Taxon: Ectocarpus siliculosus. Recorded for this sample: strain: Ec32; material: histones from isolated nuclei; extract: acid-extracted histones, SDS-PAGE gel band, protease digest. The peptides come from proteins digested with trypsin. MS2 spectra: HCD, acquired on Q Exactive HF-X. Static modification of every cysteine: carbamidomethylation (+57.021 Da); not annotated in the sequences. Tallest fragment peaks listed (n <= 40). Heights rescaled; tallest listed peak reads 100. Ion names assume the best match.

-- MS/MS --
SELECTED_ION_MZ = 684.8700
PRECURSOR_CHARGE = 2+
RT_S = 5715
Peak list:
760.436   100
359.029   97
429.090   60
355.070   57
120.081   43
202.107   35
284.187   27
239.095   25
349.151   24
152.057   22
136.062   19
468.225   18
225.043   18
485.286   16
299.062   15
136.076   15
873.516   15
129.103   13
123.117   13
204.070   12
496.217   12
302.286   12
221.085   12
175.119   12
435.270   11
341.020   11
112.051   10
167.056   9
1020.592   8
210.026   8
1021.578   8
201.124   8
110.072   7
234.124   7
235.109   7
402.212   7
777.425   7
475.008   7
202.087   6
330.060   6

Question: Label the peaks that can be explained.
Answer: 175.119 = y1 +R; 435.270 = y3 +FL; 760.436 = y6 +PLD; 873.516 = y7 +I; 1020.592 = y8 +F; 235.109 = b2 +FS; 349.151 = b3 +N; 496.217 = b4 +F; 468.225 = a4; 120.081 = Imm-F

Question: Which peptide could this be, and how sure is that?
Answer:
- FSNFIPLDFLR, probability 0.99

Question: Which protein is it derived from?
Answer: Light harvesting complex protein (LHCP34, D7FWB9), residues 68 to 78.

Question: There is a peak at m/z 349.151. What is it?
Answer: m/z 349.151 is due to b3, that is, the first 3 residues (FSN), charge 1+.